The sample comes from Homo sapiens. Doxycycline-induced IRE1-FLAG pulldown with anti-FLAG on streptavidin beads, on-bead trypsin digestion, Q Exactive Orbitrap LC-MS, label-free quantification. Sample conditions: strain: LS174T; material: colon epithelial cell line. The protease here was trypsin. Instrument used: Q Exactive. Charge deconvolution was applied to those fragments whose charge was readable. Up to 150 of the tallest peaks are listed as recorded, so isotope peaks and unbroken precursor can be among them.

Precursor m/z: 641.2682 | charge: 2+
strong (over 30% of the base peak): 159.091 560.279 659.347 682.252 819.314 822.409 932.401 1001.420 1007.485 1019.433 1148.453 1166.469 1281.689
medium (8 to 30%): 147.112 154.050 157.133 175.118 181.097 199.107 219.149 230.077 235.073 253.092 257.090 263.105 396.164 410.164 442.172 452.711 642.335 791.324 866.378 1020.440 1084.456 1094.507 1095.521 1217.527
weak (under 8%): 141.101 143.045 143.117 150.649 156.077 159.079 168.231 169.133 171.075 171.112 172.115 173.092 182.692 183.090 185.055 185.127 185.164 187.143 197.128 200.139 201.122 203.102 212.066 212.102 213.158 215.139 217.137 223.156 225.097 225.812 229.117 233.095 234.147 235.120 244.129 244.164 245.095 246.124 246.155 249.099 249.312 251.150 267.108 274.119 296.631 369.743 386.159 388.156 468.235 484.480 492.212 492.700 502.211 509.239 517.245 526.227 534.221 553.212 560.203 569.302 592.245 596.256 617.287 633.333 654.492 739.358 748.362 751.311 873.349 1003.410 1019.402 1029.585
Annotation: 263.105 [y2 +M(+15.99)P] | 866.378 [y7] | 230.077 [b2 +DN] | 553.212 [b4 +WH] | 682.252 [b5 +E] | 819.314 [b6 +H] | 410.164 [b6++] | 932.401 [b7 +I] | 1019.433 [b8 +S] | 1166.469 [b9 +M(+15.99)] | 199.107 [y2-CH4SO] | 245.095 [y2-H2O] | 212.066 [b2-H2O] | 1001.420 [b8-H2O] | 1148.453 [b9-H2O] | 388.156 [a3] | 791.324 [a6] | 159.091 [immonium W] | 1020.440 [b8 isotope]
Candidate: DNWHEHISM(+15.99)P 99%
Modifications: oxidation on M9; Molecular formula: C55H76N16O18S; Matched intensity: 41%; Backbone bonds with an ion: 8 of 9; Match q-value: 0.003; Protein: Serine/threonine-protein kinase/endoribonuclease IRE2 (ERN2, Q76MJ5); Position in protein: 821-830; Measured neutral mass: 1280.522 Da; Termini: one end was not made by the enzyme